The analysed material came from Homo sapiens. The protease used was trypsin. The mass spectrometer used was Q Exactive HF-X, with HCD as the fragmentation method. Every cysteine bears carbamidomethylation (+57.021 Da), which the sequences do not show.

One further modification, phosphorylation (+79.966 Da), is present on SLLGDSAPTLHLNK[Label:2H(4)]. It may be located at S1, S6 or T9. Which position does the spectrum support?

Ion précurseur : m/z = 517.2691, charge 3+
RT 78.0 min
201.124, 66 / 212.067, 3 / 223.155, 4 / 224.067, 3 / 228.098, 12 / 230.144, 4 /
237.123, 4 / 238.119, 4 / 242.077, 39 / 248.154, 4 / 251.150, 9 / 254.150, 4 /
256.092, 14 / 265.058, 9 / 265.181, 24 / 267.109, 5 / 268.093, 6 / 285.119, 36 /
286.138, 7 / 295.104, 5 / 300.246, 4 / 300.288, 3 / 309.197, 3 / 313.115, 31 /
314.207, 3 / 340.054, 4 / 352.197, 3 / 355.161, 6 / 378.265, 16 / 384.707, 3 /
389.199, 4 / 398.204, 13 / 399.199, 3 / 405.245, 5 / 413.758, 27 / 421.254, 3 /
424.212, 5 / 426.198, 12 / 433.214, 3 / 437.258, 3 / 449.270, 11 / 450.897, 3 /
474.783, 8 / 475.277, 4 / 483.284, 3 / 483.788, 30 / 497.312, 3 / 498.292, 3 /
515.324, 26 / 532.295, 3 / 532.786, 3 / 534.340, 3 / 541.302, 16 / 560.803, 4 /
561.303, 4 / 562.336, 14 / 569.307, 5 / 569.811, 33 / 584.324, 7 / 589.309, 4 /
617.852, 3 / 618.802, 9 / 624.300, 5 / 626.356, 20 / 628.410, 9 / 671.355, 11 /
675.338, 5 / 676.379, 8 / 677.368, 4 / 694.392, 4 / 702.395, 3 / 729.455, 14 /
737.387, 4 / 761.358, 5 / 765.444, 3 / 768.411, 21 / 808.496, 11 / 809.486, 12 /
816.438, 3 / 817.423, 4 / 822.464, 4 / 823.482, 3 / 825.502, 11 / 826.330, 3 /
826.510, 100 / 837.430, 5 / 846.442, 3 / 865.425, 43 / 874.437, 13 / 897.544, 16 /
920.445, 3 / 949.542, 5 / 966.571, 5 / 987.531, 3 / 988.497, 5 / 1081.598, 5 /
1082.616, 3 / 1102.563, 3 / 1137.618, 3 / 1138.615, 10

The site is S6: SLLGDS[Phospho]APTLHLNK[Label:2H(4)]. Evidence: y7^2 at 413.758, y7 at 826.510 and y8 at 897.544. Fits S6. Does not fit T9. Checked against b2 at 201.124, y11^2 at 618.802 and y12^2 at 675.338: S6 fits, no fit for S1.

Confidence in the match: firm, 99%
Assignments:
- b2, 201.124
- int. LH-CO, 223.155
- y2-NH3, 248.154
- int. LH, 251.150
- y2, 265.181
- int. LGD, 286.138
- b3, 314.207
- int. GDS[Phospho], 340.054
- int. TLH, 352.197
- y3, 378.265
- y7-NH3^2, 405.245
- y7^2, 413.758
- y9-H3PO4^2, 483.788
- y4-H2O, 497.312
- y4-NH3, 498.292
- y4, 515.324
- y10-H3PO4^2, 541.302
- int. PTLHL, 562.336
- y11-H3PO4^2, 569.811
- y11^2, 618.802
- y12-H3PO4^2, 626.356
- y5, 628.410
- y12^2, 675.338
- int. PTLHLN, 676.379
- y6, 729.455
- y7-H2O, 808.496
- y7-NH3, 809.486
- y7, 826.510
- y8, 897.544
- y9-H3PO4, 966.571
- y10-H3PO4, 1081.598
- y11-H3PO4, 1138.615